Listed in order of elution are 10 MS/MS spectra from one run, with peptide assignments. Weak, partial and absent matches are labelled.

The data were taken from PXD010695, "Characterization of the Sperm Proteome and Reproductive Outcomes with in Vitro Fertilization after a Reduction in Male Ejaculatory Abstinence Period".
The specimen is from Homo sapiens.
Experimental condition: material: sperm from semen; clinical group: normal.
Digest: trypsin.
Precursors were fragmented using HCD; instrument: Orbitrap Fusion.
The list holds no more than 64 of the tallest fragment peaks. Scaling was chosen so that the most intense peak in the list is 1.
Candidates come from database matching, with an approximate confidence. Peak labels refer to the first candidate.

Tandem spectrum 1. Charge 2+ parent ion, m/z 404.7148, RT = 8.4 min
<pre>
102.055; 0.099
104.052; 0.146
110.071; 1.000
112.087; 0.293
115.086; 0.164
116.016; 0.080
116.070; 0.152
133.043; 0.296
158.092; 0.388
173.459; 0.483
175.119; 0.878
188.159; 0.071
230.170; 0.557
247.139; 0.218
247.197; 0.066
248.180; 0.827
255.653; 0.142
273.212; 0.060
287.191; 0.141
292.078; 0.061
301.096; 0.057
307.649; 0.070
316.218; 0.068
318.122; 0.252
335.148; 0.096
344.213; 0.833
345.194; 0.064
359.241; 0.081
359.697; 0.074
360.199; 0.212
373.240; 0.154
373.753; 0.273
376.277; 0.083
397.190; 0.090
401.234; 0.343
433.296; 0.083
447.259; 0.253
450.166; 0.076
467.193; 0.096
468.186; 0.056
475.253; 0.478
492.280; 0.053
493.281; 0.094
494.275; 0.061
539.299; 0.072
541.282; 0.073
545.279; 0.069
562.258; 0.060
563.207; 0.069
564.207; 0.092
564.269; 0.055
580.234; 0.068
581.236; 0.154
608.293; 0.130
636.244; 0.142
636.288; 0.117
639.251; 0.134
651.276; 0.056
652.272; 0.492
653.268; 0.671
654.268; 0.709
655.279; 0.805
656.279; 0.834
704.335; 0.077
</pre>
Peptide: no confident match

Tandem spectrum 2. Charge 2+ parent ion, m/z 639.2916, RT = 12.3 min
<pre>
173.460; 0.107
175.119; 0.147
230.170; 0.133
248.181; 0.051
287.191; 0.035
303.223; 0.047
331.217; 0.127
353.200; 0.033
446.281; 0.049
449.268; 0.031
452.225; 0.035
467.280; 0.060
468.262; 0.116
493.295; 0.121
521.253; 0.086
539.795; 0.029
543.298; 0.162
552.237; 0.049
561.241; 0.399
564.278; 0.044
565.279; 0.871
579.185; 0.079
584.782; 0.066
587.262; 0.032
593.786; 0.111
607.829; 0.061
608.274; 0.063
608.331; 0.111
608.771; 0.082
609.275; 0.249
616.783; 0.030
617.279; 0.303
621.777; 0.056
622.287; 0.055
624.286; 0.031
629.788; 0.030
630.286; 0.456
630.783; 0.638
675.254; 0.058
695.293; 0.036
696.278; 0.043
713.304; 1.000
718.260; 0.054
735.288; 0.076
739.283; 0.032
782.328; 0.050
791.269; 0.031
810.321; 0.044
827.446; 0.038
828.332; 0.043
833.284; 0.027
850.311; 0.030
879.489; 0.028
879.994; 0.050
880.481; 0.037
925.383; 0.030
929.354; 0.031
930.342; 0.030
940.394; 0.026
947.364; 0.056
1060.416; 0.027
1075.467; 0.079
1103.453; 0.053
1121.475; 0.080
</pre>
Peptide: no peptide assigned

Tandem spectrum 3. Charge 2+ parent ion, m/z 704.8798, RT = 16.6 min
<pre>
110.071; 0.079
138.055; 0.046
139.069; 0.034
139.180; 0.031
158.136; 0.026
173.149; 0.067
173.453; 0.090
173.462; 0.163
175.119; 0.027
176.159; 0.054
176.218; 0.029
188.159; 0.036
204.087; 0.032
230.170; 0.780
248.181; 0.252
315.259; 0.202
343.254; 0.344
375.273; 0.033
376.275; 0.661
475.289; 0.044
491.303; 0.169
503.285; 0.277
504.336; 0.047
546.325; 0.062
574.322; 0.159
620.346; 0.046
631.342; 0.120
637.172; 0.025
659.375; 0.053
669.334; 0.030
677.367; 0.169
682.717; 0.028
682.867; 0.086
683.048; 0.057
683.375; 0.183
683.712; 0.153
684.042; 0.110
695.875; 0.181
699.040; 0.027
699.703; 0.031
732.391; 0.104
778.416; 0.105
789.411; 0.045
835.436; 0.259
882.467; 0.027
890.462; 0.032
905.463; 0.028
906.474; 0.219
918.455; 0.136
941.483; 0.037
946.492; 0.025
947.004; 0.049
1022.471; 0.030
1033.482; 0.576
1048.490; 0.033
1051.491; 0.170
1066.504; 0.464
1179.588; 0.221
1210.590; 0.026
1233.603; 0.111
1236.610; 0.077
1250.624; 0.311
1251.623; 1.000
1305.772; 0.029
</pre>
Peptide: unidentified

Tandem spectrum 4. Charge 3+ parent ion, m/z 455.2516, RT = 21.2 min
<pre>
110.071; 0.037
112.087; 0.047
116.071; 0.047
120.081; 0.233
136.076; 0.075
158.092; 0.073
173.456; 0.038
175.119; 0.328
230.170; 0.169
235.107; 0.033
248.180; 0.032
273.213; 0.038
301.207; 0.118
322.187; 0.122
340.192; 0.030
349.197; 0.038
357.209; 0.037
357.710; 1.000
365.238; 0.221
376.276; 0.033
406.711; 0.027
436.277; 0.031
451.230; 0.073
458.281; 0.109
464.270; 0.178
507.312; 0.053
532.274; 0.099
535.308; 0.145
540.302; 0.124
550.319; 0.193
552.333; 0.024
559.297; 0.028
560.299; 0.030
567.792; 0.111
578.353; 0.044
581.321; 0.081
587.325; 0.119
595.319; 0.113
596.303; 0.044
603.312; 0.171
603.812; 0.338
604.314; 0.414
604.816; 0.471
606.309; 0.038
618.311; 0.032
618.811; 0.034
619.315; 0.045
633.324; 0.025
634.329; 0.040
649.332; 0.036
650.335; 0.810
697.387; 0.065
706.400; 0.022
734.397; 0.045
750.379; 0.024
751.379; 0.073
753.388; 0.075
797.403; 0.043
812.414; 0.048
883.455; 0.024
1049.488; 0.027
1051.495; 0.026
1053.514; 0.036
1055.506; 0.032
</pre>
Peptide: unassigned

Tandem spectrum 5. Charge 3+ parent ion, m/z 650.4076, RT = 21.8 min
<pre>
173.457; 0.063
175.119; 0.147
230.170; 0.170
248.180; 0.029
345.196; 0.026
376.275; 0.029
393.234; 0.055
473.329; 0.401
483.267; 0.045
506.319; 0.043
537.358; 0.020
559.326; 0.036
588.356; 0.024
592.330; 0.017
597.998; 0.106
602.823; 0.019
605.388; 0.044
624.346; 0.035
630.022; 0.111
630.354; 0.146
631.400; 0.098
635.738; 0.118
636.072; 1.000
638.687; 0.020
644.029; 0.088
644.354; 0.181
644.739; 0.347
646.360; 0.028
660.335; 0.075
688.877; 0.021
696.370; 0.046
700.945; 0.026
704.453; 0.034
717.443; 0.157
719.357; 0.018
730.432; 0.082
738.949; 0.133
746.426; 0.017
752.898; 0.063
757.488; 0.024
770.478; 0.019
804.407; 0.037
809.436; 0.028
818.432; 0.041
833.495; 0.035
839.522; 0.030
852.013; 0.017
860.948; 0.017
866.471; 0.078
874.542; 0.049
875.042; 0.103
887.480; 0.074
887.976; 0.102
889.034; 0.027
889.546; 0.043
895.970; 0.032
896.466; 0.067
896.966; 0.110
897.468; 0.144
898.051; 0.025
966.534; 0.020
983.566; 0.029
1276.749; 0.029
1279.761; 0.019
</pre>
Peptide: unidentified

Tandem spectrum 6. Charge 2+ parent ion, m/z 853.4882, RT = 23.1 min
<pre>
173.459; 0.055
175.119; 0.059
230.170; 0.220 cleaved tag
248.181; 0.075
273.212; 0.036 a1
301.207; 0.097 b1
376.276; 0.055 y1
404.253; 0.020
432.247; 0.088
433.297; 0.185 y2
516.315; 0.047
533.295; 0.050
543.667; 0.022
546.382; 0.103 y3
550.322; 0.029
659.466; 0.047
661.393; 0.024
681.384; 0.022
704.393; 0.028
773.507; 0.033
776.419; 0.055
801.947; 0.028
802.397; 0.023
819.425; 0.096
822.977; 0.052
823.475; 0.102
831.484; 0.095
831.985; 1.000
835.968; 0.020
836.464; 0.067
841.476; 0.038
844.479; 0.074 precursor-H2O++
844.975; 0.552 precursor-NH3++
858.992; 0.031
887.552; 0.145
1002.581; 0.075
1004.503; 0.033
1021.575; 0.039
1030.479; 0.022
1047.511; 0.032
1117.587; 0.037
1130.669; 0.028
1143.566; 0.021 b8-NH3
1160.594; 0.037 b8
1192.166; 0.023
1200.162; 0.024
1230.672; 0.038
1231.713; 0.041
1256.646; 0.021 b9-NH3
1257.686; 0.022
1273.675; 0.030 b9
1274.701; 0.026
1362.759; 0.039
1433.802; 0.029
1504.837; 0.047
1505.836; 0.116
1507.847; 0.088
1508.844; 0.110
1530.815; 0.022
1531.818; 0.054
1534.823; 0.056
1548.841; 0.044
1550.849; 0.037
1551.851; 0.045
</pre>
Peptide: [TMT6plex]-AIAEC[Carbamidomethyl]ETRLGK[TMT6plex]
Probability correct: 70%
Alternative assignments: n/a

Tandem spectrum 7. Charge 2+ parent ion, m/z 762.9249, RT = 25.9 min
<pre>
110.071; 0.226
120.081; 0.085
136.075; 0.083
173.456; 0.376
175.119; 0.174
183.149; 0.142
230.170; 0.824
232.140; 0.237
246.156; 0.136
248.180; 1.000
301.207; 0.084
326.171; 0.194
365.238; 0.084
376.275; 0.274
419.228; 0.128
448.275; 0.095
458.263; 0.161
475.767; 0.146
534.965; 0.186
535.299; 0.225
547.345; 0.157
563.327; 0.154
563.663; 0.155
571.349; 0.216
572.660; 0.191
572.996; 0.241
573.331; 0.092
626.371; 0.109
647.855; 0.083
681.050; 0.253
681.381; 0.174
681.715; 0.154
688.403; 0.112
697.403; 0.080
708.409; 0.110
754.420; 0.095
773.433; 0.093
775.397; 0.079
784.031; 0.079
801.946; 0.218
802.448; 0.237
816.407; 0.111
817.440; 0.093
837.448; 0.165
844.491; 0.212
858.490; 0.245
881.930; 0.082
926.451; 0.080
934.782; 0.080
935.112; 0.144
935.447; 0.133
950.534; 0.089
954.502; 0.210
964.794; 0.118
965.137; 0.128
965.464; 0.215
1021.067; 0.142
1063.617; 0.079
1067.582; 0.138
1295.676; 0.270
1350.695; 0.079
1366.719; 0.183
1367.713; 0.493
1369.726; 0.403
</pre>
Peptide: no confident match

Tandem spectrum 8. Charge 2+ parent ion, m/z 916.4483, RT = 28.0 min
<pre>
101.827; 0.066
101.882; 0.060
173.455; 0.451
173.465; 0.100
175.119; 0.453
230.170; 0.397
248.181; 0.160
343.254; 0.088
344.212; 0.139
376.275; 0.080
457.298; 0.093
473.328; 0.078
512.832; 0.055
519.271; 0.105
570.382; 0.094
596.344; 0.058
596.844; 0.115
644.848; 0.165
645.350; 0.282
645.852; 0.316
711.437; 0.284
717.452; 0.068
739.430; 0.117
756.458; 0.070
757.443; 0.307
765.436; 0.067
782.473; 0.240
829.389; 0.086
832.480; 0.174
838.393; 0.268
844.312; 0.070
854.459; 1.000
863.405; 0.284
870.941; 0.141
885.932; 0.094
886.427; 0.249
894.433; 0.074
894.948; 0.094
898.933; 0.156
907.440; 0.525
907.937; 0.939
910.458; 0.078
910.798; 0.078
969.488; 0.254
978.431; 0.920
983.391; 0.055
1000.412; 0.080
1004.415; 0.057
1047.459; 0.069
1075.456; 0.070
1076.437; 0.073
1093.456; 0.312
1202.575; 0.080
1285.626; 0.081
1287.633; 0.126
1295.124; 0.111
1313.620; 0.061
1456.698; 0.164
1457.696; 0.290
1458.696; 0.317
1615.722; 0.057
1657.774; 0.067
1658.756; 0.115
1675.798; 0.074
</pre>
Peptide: not identified

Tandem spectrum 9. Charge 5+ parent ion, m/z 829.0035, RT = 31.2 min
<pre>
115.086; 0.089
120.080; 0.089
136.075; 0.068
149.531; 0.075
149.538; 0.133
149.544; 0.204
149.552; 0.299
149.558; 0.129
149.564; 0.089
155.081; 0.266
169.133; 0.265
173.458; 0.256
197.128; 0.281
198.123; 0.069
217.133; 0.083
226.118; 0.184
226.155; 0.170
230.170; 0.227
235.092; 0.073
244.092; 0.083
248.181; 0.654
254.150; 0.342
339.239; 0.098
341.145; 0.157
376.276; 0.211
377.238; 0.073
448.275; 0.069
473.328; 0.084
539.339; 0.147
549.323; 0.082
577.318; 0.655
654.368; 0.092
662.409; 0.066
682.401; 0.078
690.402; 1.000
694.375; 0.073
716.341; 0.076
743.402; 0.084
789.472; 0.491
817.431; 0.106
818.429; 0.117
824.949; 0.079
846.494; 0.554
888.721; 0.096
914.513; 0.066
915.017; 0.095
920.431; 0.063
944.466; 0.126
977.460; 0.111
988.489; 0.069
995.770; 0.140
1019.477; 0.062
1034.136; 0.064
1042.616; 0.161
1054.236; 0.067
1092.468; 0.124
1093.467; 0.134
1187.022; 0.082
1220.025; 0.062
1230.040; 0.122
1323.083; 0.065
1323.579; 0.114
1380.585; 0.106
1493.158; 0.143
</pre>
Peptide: none found

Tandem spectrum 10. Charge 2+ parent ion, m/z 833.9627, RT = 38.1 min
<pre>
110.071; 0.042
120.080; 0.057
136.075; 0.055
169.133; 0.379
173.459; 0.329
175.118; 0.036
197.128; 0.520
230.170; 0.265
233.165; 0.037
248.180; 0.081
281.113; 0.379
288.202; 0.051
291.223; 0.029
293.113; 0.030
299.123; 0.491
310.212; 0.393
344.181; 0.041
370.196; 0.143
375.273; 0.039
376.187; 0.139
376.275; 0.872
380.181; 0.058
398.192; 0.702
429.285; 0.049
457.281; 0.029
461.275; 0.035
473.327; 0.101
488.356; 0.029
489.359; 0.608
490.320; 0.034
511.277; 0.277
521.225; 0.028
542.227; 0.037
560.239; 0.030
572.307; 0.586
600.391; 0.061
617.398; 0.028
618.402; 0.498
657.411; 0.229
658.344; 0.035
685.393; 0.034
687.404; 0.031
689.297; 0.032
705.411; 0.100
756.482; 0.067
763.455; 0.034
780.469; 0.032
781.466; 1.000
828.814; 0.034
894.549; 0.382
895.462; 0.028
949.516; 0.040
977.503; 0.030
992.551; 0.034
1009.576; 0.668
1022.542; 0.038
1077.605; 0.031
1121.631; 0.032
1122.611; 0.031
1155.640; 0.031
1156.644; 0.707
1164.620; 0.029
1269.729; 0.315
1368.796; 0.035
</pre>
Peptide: unassigned